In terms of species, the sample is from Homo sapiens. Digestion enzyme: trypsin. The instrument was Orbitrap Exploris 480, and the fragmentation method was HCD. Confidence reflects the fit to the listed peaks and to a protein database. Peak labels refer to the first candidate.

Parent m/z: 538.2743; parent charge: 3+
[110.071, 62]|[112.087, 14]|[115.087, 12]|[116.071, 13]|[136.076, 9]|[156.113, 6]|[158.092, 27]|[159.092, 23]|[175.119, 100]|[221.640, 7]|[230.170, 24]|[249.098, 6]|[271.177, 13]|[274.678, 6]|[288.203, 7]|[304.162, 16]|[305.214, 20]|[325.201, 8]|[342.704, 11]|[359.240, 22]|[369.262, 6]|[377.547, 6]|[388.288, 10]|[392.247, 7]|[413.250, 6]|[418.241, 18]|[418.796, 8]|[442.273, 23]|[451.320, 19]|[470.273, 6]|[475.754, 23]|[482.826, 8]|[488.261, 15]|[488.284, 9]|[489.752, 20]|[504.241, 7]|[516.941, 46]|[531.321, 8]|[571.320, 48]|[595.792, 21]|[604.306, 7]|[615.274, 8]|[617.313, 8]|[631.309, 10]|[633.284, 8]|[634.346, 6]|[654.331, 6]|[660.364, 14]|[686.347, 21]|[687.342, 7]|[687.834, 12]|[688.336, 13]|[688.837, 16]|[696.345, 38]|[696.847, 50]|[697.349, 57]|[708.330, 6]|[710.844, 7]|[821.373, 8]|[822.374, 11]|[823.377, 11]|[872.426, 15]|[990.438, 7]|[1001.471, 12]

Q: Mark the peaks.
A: 175.12: y1 | 288.20: y2 | 359.24: y3 | 488.28: y4 | 392.25: b1 | 274.68: b2++ | 489.75: b5++ | 158.09: y1-NH3 | 271.18: y2-NH3 | 470.27: y4-H2O | 571.32: y5-CH4SO | 617.31: y5-H2O | 686.35: y6-CH4SO | 872.43: y7-CH4SO | 1001.47: y8-CH4SO | 531.32: b2-NH3 | 660.36: b3-NH3 | 710.84: b9-H2O++ | 516.94: precursor-CH4SO+++ | 112.09: imm R-NH3 | 159.09: imm W | 305.21: intact tag

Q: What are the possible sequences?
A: (tmtpro)-SREWDM(ox)EALR
ID confidence: confident
Other possibilities: nothing close

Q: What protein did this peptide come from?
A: Cytoskeleton-associated protein 4 (CKAP4, Q07065), residues 302 to 311.